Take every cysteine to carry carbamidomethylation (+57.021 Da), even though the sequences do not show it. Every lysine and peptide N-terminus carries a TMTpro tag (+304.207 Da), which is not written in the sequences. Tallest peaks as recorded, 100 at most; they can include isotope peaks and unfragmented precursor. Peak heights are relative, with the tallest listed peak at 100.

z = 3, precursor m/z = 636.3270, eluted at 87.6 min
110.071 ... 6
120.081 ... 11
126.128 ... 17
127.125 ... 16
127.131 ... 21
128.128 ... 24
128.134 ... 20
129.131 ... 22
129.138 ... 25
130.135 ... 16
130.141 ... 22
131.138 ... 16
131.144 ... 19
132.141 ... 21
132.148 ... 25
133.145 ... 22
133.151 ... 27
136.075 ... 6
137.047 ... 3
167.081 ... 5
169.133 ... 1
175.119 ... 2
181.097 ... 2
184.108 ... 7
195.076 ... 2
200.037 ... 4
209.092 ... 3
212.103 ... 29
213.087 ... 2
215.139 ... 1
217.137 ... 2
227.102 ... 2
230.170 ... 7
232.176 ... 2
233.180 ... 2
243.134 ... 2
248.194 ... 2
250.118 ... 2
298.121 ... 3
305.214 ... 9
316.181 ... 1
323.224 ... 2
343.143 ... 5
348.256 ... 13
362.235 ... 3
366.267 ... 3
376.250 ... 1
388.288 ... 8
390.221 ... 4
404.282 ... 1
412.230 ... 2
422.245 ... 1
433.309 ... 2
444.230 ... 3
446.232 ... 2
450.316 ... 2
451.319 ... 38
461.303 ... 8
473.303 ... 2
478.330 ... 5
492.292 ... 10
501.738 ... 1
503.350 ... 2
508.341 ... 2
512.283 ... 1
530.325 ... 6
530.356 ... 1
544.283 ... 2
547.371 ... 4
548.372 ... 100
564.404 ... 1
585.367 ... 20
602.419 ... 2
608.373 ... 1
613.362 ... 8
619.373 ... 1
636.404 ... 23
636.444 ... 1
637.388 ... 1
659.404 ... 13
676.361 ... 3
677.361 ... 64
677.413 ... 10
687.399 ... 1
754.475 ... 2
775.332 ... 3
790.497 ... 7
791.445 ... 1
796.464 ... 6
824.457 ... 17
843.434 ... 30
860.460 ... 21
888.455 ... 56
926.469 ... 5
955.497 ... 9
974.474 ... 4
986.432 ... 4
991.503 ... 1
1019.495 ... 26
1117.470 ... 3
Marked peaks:
451.319,y1
548.372,y2
677.413,y3
790.497,y4
362.235,b1
461.303,b2
775.332,b4
986.432,b6
1117.470,b7
659.404,y3-H2O
530.325,b3-H3PO4
677.361,b4-H3PO4
888.455,b6-H3PO4
1019.495,b7-H3PO4
433.309,a2
184.108,internal PN-CO
209.092,internal EP-H2O
212.103,internal PN
215.139,internal LE-CO
227.102,internal EP
243.134,internal LE
343.143,internal PNM
305.214,whole tag
126.128,reporter ion
127.125,reporter ion
127.131,reporter ion
128.128,reporter ion
128.134,reporter ion
129.131,reporter ion
129.138,reporter ion
130.135,reporter ion
130.141,reporter ion
131.138,reporter ion
131.144,reporter ion
132.141,reporter ion
132.148,reporter ion
133.145,reporter ion
133.151,reporter ion
Best candidate: GVS[Phospho]M[Oxidation]PNMLEPK
Match probability: 0.99
Other contenders: none found
Explained intensity: 71% | Bonds covered: 8 of 10 | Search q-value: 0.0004 | Neutral mass: 1905.959 Da | Order taken from the database: S3-M4, P5-N6

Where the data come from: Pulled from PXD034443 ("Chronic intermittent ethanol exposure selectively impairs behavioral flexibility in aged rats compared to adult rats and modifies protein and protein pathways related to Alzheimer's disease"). Origin (species): Rattus norvegicus. Experimental condition: material: hippocampus; time: aged (70 weeks old at start); extract: phosphopeptide enrichment; tmt mix: ethanol gavage and water gavage rats; fraction: 4. For digestion, trypsin was used. These spectra were measured on Q Exactive HF.